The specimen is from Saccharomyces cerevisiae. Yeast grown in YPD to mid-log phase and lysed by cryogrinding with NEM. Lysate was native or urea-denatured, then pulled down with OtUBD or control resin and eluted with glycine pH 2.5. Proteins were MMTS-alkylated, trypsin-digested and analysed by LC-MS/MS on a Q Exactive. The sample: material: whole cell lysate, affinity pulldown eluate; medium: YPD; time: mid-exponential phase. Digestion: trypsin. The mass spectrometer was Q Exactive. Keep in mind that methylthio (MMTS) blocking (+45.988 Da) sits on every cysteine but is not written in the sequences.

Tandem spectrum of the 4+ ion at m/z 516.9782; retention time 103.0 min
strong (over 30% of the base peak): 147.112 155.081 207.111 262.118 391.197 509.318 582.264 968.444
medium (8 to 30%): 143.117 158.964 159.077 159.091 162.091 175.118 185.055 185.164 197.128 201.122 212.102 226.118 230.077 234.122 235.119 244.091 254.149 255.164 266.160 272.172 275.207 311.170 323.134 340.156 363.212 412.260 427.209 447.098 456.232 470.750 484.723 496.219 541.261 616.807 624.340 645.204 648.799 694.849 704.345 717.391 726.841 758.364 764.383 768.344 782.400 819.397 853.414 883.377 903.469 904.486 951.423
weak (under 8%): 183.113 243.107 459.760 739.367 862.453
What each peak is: 147.112 -> y1, 275.207 -> y2, 412.260 -> y3, 509.318 -> y4, 255.164 -> y4(2+), 624.340 -> y5, 739.367 -> y6, 853.414 -> y7, 427.209 -> y7(2+), 968.444 -> y8, 484.723 -> y8(2+), 541.261 -> y9(2+), 496.219 -> b4, 645.204 -> b5, 951.423 -> y8-NH3, 207.111 -> a2, 363.212 -> PHK internal
Best hit: FSFNCPNQIDNDDPHKK
Reliability: 0.99
Mods: only the fixed ones | Elemental formula: C88H129N25O29S2 | Share of listed intensity explained: 40% | Bond coverage: 11 of 16 | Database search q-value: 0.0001 | Protein: Putative glycosyltransferase HOC1 (HOC1, P47124) | Position in protein: 359-375 | Residues whose order the peaks leave open: F1-N4, P6-Q8